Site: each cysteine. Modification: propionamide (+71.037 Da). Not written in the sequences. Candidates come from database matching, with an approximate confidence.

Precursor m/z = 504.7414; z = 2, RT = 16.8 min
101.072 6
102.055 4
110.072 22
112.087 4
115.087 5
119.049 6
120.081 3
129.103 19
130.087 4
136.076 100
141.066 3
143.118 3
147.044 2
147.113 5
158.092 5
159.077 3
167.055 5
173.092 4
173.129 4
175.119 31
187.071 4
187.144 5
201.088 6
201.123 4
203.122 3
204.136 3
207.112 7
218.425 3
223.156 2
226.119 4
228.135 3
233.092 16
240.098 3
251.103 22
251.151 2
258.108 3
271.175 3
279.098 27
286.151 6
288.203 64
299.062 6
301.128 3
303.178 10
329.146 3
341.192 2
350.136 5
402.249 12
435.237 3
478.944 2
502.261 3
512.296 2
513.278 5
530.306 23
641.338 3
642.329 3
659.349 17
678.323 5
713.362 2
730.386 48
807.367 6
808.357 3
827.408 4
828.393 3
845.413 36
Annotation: 175.12 = y1, 303.18 = y2, 402.25 = y3, 530.31 = y4, 659.35 = y5, 730.39 = y6, 845.41 = y7, 279.10 = b2, 350.14 = b3, 158.09 = y1-NH3, 286.15 = y2-NH3, 512.30 = y4-H2O, 513.28 = y4-NH3, 641.34 = y5-H2O, 713.36 = y6-NH3, 827.41 = y7-H2O, 828.39 = y7-NH3, 251.10 = a2, 159.08 = internal DA-CO, 173.09 = internal AE-CO, 187.07 = internal DA, 201.09 = internal AE, 228.14 = internal QV, 240.10 = internal EQ-H2O, 258.11 = internal EQ, 329.15 = internal AEQ, 101.07 = imm(Q), 102.06 = imm(E), 112.09 = imm(R-NH3), 136.08 = imm(Y)
Likeliest peptide: YDAEQVQR (prob. 99%)
Mods: none
Calculated monoisotopic mass: 1007.4672 Da
Mass error: +1.0 ppm
Bond coverage: 7 of 7
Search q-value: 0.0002
Neutral mass: 1007.468 Da

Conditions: The protease here was trypsin. Spectrometer: Q Exactive.